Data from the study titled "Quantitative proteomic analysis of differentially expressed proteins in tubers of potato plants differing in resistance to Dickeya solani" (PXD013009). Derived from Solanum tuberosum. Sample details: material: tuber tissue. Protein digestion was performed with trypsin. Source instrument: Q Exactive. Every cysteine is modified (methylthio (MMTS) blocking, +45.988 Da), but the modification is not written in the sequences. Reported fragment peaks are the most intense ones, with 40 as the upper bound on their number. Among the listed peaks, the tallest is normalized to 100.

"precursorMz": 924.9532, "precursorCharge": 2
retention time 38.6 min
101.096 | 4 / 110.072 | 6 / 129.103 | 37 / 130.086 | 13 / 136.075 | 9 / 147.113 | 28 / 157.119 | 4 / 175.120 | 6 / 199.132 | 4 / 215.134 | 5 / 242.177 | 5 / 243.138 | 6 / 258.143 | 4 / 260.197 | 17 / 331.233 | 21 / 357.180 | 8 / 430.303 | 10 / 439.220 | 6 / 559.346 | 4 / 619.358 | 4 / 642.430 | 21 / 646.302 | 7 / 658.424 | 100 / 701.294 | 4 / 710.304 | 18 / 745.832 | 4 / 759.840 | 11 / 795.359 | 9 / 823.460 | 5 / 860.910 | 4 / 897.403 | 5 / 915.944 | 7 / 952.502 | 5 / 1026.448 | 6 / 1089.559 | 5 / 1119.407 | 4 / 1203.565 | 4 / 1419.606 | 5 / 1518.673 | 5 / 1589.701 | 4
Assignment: KSVSEDNHETYEVALK
Confidence: 99%
Competing matches: -
Molecular formula: C79H125N21O30; Bond coverage: 10 of 15; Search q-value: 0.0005; Observed mass: 1847.892 Da; Stretches of unproven order: S2-D6, T10-Y11
Peaks accounted for: 110.072 is H immonium; 129.103 is y1-H2O; 130.086 is y1-NH3; 136.075 is Y immonium; 147.113 is y1; 260.197 is y2; 331.233 is y3; 430.303 is y4; 559.346 is y5; 646.302 is b6; 701.294 is b12-H2O++; 710.304 is b12++; 759.840 is b13++; 795.359 is b14++; 823.460 is y7; 860.910 is y15++; 897.403 is b8; 915.944 is p-H2O++; 952.502 is y8; 1026.448 is b9; 1089.559 is y9; 1419.606 is b12; 1518.673 is b13; 1589.701 is b14